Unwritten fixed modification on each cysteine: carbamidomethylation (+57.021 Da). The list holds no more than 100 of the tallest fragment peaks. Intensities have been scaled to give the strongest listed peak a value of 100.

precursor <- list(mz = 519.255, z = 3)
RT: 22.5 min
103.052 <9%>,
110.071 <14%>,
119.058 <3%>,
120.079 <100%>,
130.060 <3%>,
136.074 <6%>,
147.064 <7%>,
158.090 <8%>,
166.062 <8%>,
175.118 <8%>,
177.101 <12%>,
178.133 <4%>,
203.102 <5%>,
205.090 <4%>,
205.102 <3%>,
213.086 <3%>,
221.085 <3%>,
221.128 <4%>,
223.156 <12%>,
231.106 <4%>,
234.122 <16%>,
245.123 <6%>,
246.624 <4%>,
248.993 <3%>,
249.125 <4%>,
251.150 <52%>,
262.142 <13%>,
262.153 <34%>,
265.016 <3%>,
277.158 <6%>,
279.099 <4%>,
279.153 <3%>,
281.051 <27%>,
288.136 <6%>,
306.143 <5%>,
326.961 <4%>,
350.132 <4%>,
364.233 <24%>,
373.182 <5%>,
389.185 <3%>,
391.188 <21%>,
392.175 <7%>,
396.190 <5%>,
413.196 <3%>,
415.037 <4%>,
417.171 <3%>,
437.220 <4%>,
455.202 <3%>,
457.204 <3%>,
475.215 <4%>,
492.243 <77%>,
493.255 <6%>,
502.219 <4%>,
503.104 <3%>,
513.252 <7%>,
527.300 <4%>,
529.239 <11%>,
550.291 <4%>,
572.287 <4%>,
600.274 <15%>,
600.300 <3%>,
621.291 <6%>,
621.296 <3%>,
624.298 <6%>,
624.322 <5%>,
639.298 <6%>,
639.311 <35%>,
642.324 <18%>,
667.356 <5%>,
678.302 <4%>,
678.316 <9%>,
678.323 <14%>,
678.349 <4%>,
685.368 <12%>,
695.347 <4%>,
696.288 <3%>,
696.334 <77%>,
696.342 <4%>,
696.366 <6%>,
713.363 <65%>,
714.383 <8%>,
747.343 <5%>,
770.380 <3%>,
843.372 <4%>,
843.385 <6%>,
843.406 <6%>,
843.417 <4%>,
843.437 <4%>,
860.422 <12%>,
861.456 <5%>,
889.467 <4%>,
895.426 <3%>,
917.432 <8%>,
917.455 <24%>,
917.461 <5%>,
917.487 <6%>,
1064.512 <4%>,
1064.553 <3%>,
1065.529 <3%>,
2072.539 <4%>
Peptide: IHLYDAFGFTESR [near certain]
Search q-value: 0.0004
Neutral mass: 1554.743 Da
Order taken from the database: I1-H2
Fragment matches:
175.118: y1
262.153: y2
391.188: y3
492.243: y4
246.624: y4²⁺
639.311: y5
696.334: y6
843.406: y7
251.150: b2
364.233: b3
527.300: b4
642.324: b5
713.363: b6
860.422: b7
917.455: b8
1064.512: b9
158.090: y1-NH3
245.123: y2-NH3
373.182: y3-H2O
475.215: y4-NH3
621.296: y5-H2O
678.323: y6-H2O
413.196: y7-H2O²⁺
624.322: b5-H2O
695.347: b6-H2O
223.156: a2
685.368: a6
513.252: precursor-H2O³⁺
221.128: internal-FT-CO
249.125: internal-FT
279.099: internal-YD
288.136: internal-GFT-H2O
306.143: internal-GFT
529.239: internal-HLYD
110.071: imm. H
120.079: imm. F
136.074: imm. Y

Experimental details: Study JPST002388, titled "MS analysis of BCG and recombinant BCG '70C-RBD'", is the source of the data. Sample conditions: organism: Mycobacterium bovis BCG; medium: Sauton medium; extract: SDS-PAGE gel band, in-gel trypsin digest. Proteins were subjected to digestion with trypsin. The measurements were made on TripleTOF 5600.